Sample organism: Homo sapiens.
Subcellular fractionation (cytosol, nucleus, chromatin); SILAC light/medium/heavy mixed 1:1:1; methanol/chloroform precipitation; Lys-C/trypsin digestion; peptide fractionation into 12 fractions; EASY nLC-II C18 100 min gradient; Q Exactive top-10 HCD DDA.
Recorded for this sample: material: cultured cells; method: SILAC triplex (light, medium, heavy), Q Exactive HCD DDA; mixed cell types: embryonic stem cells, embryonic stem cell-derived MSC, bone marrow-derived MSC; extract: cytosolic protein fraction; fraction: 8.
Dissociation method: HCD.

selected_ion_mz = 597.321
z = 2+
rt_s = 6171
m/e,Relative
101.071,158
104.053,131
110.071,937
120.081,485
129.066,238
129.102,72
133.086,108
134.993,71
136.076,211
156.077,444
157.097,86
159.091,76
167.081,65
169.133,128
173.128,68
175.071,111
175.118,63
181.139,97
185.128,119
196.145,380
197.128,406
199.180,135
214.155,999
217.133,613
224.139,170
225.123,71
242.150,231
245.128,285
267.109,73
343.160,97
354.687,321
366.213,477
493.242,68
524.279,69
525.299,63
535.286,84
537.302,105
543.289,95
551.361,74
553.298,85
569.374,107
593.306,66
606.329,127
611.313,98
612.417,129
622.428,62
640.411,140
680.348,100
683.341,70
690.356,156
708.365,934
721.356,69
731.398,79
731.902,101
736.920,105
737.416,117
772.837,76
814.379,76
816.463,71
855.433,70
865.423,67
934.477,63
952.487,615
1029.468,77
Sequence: QIPFPSGTPLH
Confidence in the match: 99%
Competing matches: nothing close
Molecular formula: C56H84N14O15 | Calculated monoisotopic mass: 1192.6241 Da | Explained intensity: 61% | Cleavages seen: 7 of 10 | Protein: Aminoacyl tRNA synthase complex-interacting multifunctional protein 1 (AIMP1, Q12904) | Protein's organism: Homo sapiens | Precursor neutral mass: 1192.627 Da | Residues whose order the peaks leave open: Q1-I2, G7-T8, P9-L10
Peaks accounted for: 156.077: y1, 366.213: y3, 524.279: y5, 611.313: y6, 708.365: y7, 354.687: y7^2, 855.433: y8, 952.487: y9, 242.150: b2, 593.306: y6-H2O, 690.356: y7-H2O, 934.477: y9-H2O, 224.139: b2-H2O, 225.123: b2-NH3, 101.071: a1, 214.155: a2, 217.133: int. PF-CO, 245.128: int. PF, 343.160: int. PSGT, 553.298: int. PSGTPL, 110.071: imm H, 120.081: imm F